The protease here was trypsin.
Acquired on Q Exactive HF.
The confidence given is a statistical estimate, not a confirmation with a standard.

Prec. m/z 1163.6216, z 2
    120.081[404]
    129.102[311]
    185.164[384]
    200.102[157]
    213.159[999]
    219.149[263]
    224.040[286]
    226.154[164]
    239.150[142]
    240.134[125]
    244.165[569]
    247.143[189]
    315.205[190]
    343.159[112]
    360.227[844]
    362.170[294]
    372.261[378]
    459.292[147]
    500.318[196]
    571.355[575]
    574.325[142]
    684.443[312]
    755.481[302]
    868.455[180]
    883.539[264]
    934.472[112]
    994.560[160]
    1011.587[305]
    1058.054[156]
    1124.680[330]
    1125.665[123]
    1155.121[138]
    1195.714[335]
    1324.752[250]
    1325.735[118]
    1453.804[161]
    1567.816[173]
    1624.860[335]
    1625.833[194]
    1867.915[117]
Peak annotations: 244.165 = y2; 372.261 = y3; 500.318 = y4; 571.355 = y5; 684.443 = y6; 755.481 = y7; 883.539 = y8; 1011.587 = y9; 1124.680 = y10; 1195.714 = y11; 1324.752 = y12; 1453.804 = y13; 1567.816 = y14; 1624.860 = y15; 1867.915 = y17; 934.472 = y17^2+; 213.159 = b2; 360.227 = b3; 459.292 = b4; 574.325 = b5; 129.102 = y1-18; 226.154 = y2-18; 994.560 = y9-17; 868.455 = y16-17^2+; 185.164 = a2; 1155.121 = prec-17^2+; 200.102 = QA internal; 219.149 = FV-28 internal; 247.143 = FV internal; 343.159 = VDQ internal; 362.170 = FVD internal; 120.081 = immonium F
Rank 1: VLFVDQGNEEALQQALAQKPK
Confidence: confident, 99%
Mass error: -1.8 ppm
Explained intensity: 88%
Measured neutral mass: 2325.229 Da
Stretches of unproven order: V1-L2, P20-K21